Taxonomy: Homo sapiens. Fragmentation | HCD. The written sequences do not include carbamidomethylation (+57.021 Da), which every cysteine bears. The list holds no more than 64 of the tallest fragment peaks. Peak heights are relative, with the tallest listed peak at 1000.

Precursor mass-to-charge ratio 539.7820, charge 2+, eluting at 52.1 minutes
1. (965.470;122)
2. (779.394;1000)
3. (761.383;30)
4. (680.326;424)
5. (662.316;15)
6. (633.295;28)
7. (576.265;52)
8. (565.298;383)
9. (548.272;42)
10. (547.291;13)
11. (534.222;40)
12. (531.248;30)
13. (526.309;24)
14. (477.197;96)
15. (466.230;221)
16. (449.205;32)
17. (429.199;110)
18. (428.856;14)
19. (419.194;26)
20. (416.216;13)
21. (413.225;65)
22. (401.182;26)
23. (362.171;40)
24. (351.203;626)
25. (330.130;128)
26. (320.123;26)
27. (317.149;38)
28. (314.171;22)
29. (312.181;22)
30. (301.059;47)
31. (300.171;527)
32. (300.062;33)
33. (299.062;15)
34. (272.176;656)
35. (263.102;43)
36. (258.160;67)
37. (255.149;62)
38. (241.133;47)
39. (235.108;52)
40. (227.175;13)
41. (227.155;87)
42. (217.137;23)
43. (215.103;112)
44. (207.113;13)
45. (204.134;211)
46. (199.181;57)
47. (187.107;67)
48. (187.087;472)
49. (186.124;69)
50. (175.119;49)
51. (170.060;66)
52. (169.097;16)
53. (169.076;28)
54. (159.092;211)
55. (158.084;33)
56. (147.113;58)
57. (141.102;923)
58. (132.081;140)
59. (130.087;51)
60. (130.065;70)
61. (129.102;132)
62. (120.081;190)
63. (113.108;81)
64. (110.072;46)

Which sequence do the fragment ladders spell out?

The precursor's neutral mass is 1077.549 Da, given m/z 539.7820 and charge 2+.

y ladder (C-terminus first), start = water + proton (19.018):
y1 147.113: +128.095 = K
y2 204.134: +57.021 = G
y3 351.203: +147.069 = F
y4 466.230: +115.027 = D
y5 565.298: +99.068 = V
y6 680.326: +115.028 = D
y7 779.394: +99.068 = V
y8 965.470: +186.076 = W
Delta mass, final y ion to intact peptide (MH+): 113.09 = L/I

Record: peptide LWVDVDFGK, matched; mass 1077.549 Da, calculated. Telling L from I takes more than these masses.

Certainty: very strong
Peak identities: 779.394: y7, 272.176: a2, 351.203: y3, 300.171: b2, 680.326: y6, 565.298: y5, 466.230: y4, 159.092: imm(W), 204.134: y2, 120.081: imm(F), 129.102: y1-H2O, 330.130: internal DVD, 965.470: y8, 215.103: internal VD, 429.199: internal VDVD, 477.197: internal DVDF, 186.124: y2-H2O, 187.107: y2-NH3, 147.113: y1, 235.108: internal DF-CO, 130.087: y1-NH3, 263.102: internal DF, 548.272: y5-NH3, 362.171: internal VDF, 449.205: y4-NH3, 761.383: y7-H2O, 401.182: internal WVD, 419.194: internal VDFG, 320.123: internal DFG, 314.171: internal VDV, 662.316: y6-H2O, 547.291: y5-H2O